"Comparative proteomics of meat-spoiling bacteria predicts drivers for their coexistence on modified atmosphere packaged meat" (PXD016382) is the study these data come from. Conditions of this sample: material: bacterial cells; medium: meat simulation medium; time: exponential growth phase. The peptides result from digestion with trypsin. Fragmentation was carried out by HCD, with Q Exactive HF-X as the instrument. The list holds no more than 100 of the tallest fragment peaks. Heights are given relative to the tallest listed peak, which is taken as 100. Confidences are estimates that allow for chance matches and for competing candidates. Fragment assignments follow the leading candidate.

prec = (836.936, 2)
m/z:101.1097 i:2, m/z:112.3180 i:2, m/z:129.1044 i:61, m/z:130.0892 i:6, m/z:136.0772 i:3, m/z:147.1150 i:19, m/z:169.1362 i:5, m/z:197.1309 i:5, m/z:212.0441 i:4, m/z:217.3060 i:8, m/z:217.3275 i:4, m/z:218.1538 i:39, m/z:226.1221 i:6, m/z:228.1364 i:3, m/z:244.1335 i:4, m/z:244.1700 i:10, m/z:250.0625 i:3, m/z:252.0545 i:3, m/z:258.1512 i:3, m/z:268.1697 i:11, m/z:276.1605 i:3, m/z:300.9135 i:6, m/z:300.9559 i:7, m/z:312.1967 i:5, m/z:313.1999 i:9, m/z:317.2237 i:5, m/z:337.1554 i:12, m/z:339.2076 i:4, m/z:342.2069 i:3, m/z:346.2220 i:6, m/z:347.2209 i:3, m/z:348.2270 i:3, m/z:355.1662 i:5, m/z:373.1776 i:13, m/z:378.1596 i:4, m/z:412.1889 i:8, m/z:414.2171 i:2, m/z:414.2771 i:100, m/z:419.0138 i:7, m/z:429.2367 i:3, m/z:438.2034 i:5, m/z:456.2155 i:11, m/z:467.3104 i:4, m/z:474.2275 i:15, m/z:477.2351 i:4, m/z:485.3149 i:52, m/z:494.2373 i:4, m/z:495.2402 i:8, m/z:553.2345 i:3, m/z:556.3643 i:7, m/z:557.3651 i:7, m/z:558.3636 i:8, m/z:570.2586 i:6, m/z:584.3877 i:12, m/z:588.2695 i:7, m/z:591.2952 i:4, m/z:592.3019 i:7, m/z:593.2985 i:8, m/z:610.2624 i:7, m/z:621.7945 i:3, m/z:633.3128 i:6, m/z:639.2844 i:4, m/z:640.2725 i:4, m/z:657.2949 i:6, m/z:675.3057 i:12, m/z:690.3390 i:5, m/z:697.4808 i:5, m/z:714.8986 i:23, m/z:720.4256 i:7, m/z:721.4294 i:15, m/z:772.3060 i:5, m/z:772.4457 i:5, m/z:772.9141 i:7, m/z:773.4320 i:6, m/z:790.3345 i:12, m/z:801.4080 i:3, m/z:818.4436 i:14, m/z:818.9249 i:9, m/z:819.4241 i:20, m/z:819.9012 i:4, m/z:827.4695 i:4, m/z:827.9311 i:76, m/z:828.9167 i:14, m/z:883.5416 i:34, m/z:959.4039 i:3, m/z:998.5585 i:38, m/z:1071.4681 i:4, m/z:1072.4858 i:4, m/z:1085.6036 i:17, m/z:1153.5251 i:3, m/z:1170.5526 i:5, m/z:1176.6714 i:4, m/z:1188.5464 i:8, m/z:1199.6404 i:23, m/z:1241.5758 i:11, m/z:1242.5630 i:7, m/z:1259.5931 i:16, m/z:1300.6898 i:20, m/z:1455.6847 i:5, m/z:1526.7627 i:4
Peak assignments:
- y1 +K, 147.1150
- y2 +A, 218.1538
- y3 +V, 317.2237
- y4 +P, 414.2771
- y5 +A, 485.3149
- y6 +V, 584.3877
- y7 +I, 697.4808
- y9 +GE, 883.5416
- y10 +N(deam), 998.5585
- y11 +S, 1085.6036
- y12 +N, 1199.6404
- y13 +T, 1300.6898
- y14^2+ +K, 714.8986
- b3 +EDK, 373.1776
- b4 +T, 474.2275
- b5 +N, 588.2695
- b6 +S, 675.3057
- b7 +N(deam), 790.3345
- b11, 1188.5464
- b12 +A, 1259.5931
- b15 +PVA, 1526.7627
- y1-H2O, 129.1044
- y1-NH3, 130.0892
- b3-H2O, 355.1662
- b4-H2O, 456.2155
- b5-H2O, 570.2586
- b6-H2O, 657.2949
- b10-H2O, 1071.4681
- b11-H2O, 1170.5526
- b12-H2O, 1241.5758
- b12-NH3, 1242.5630
- b12-NH3^2+, 621.7945
- parent-H2O^2+, 827.9311
- int. PV-CO, 169.1362
- int. PV, 197.1309
- int. DK, 244.1335
- int. VAP, 268.1697
- int. APVA, 339.2076
- int. EIV, 342.2069
- Imm-K, 101.1097
ID: EDKTNSN(deam)GEIVAPVAK - 50% / EDKTNSN(deam)GELVAPVAK - 50%